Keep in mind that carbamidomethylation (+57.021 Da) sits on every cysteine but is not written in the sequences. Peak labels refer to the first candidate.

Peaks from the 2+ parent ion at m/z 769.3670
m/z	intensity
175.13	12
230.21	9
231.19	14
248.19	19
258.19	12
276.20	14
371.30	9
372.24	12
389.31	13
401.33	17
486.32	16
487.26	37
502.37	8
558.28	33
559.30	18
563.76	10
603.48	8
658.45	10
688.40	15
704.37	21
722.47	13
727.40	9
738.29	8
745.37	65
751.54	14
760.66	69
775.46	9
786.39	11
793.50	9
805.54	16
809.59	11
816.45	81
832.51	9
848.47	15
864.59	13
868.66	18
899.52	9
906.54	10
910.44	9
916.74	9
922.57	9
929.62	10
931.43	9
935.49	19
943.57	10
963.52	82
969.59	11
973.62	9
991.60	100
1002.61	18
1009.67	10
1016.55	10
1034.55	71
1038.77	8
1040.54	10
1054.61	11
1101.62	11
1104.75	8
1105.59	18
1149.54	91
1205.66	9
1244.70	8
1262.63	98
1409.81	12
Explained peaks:
175.13	y(1)+
401.33	y(3)+
502.37	y(4)+
559.30	y(5)+
688.40	y(6)+
745.37	y(7)+
816.45	y(8)+
963.52	y(9)+
1034.55	y(10)+
1149.54	y(11)+
1262.63	y(12)+
1409.81	y(13)+
276.20	b(2)+
389.31	b(3)+
722.47	b(6)+
793.50	b(7)+
727.40	y(7)-H2O+
1016.55	y(10)-H2O+
258.19	b(2)-H2O+
371.30	b(3)-H2O+
372.24	b(3)-NH3+
486.32	b(4)-H2O+
487.26	b(4)-NH3+
558.28	b(5)-NH3+
704.37	b(6)-H2O+
775.46	b(7)-H2O+
832.51	b(8)-H2O+
248.19	a(2)+
760.66	precursor-H2O++
Peptide: QFLDAFAGEGTPER, probability 0.99
Elemental formula: C68H100N18O23
Precursor error: -0.9 ppm
Matched intensity: 65%
Precursor neutral mass: 1536.719 Da
Residues the ladder does not order: P12-E13

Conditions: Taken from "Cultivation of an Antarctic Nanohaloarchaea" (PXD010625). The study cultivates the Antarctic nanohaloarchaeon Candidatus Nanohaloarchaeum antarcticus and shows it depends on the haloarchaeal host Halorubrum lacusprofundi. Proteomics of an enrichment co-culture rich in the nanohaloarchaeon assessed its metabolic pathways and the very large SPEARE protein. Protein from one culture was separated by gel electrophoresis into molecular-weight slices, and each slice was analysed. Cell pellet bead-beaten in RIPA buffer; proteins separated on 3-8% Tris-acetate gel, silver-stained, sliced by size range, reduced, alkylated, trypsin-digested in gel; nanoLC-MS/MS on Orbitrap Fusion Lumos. Sample details: run type: fraction series; organism: Candidatus Nanohaloarchaeum antarcticus with Halorubrum lacusprofundi (enrichment co-culture); material: cells (whole cell protein extract); extract: SDS-PAGE gel slice, in-gel trypsin digest; fraction: gel slice 52-95 kDa. The proteins were cleaved with trypsin. The instrument used was Orbitrap Fusion Lumos. Fragment m/z values are accurate only to about 0.5.